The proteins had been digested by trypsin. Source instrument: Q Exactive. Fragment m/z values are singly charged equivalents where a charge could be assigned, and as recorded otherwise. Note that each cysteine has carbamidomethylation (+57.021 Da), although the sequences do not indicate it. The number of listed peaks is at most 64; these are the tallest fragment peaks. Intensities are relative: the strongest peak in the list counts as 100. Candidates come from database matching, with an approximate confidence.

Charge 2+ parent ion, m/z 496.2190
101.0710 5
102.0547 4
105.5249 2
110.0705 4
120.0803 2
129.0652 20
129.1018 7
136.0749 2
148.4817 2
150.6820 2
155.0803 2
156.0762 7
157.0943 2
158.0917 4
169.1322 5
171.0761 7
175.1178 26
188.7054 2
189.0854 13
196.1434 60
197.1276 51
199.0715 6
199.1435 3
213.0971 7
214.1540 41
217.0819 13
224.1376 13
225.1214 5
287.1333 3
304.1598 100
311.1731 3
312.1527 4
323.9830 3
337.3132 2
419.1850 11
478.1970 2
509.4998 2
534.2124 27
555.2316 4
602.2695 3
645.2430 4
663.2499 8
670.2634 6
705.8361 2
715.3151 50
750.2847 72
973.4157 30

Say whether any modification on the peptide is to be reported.
None to report.

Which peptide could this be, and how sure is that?
  QISEDDER [0.99]

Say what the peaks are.
101.0710 a1; 102.0547 imm. E; 158.0917 y1-NH3; 175.1178 y1; 189.0854 int SE-CO; 199.0715 int SE-H2O; 214.1540 a2; 217.0819 int SE; 224.1376 b2-H2O; 225.1214 b2-NH3; 287.1333 y2-NH3; 304.1598 y2; 311.1731 b3-H2O; 312.1527 b3-NH3; 419.1850 y3; 534.2124 y4; 555.2316 b5-H2O; 645.2430 y5-H2O; 663.2499 y5; 670.2634 b6-H2O; 750.2847 y6

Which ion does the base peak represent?
The peak at m/z 304.1598 is y2: the last 2 residues (ER), charge 1+.

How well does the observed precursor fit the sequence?
The calculated m/z is 496.2200, so the error is -2.0 ppm.

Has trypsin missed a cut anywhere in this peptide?
Count: 0.

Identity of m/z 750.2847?
Peak m/z 750.2847 -> y6: the last 6 residues (SEDDER), charge 1+.